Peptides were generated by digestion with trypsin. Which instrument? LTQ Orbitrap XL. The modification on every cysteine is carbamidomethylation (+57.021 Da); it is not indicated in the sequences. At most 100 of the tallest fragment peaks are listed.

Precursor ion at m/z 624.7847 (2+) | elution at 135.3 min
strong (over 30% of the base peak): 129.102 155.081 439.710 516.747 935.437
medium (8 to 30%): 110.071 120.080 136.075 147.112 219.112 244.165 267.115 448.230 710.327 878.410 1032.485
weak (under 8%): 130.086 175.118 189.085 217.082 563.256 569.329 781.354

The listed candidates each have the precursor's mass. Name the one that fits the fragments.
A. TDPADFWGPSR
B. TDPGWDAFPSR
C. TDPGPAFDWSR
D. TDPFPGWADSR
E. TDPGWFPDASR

Answer: C
b and y ions matched: 5 for A, 7 for B, 11 for C, 5 for D and 7 for E.

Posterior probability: 0.99
Identified fragments:
120.080 F immonium
155.081 internal PG
175.118 y1
189.085 a2
217.082 b2
219.112 internal AF
439.710 y7^2+
448.230 y3
516.747 y9^2+
563.256 y4
710.327 y5
781.354 y6
878.410 y7
935.437 y8
1032.485 y9